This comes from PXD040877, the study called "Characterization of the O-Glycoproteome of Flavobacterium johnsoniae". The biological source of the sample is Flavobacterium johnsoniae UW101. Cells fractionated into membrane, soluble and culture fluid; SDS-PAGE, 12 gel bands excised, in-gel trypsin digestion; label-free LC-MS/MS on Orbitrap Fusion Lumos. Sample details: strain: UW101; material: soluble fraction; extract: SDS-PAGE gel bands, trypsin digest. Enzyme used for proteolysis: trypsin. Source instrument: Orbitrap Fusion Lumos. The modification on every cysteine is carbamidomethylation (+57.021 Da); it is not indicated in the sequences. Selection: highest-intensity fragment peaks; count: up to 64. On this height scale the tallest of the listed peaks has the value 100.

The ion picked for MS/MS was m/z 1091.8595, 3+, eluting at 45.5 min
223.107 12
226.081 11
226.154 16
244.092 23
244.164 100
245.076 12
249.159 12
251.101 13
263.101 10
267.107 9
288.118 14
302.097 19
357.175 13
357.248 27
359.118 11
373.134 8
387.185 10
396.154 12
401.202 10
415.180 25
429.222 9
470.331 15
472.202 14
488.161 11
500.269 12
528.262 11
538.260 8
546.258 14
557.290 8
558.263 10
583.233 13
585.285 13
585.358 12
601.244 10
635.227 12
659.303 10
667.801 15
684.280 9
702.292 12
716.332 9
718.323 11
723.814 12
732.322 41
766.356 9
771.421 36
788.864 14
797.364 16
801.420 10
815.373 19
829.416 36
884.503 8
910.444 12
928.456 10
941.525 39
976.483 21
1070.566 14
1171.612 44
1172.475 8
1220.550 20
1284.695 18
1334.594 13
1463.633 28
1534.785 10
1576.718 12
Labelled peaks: 244.164 y2 +PK | 357.248 y3 +L | 470.331 y4 +I | 585.358 y5 +D | 771.421 y7 +GE | 884.503 y8 +I | 941.525 y9 +G | 1070.566 y10 +E | 1171.612 y11 +T | 1284.695 y12 +I | 1534.785 y14 +SY | 429.222 b3 +KYH | 558.263 b4 +E | 716.332 b6 +TG | 829.416 b7 +I | 976.483 b8 +F | 546.258 b9^2+ +D | 1220.550 b10 +E | 1334.594 b11 +N | 667.801 b11^2+ | 1463.633 b12 +E | 732.322 b12^2+ | 1576.718 b13 +I | 788.864 b13^2+ | 226.154 y2-H2O | 723.814 b12-NH3^2+ | 801.420 a7 | 223.107 internal YS-CO | 226.081 internal EN-H2O | 244.092 internal EN | 245.076 internal DE | 251.101 internal YS | 263.101 internal FD | 267.107 internal HE | 288.118 internal ETG | 302.097 internal GED | 357.175 internal NEI | 359.118 internal DEN | 373.134 internal ENE | 401.202 internal ETGI | 415.180 internal IGED | 488.161 internal DENE
Best hit: KYHETGIFDENEIYSYITEGIGEDILPK
Confidence in the match: very high
Chemical formula: C149H221N33O50; Precursor mass error: -6.1 ppm; Bonds covered: 21 of 27; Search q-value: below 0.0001; Protein: Cystathionine beta-synthase (Fjoh_1927, A5FIK4); Measured neutral mass: 3272.557 Da